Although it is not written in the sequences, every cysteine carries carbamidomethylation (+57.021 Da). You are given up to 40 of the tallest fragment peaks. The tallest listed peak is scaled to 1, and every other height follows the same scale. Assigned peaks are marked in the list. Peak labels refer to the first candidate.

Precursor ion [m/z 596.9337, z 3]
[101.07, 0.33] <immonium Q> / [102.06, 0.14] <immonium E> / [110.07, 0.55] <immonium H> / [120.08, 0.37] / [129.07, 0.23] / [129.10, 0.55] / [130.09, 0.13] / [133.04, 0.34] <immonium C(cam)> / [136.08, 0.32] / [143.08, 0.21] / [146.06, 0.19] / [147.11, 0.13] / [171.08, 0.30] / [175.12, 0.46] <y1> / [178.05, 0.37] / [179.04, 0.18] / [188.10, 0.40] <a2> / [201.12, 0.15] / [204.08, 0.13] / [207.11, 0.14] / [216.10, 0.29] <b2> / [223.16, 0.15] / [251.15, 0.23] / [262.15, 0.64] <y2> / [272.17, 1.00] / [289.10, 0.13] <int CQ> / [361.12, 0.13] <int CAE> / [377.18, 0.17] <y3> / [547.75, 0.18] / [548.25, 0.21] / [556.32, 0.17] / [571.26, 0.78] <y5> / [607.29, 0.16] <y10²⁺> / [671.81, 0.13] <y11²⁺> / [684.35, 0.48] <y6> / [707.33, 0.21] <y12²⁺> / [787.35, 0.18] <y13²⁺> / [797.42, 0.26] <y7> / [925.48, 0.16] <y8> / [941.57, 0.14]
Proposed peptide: NTCAECQQLIGHDSR, firm
Modified residues: only the fixed ones
Molecular formula: C69H113N25O27S2
Explained intensity: 52%
Protein: Four and a half LIM domains protein 3 (FHL3, Q13643)
Protein positions: 38-52
Organism: Homo sapiens
Neutral mass: 1787.779 Da
Cleavage: one end was not made by the enzyme

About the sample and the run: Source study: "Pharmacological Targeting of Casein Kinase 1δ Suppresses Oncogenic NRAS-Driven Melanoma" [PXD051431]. Species sampled: Homo sapiens. FLAG-S tandem affinity purification (anti-FLAG gel, 3xFLAG elution, S-protein agarose), on-bead reduction, alkylation, trypsin digestion, C18 desalting; EASY-nLC 1200 with Orbitrap mass spectrometer, MaxQuant search against human UniProt. The sample: strain: SK-MEL-103; material: cells; treatment: bait: empty vector (FLAG-S); extract: tandem affinity purification (anti-FLAG then S-protein). Enzymatic digestion was performed using trypsin. MS instrument: Q Exactive | fragmentation: HCD.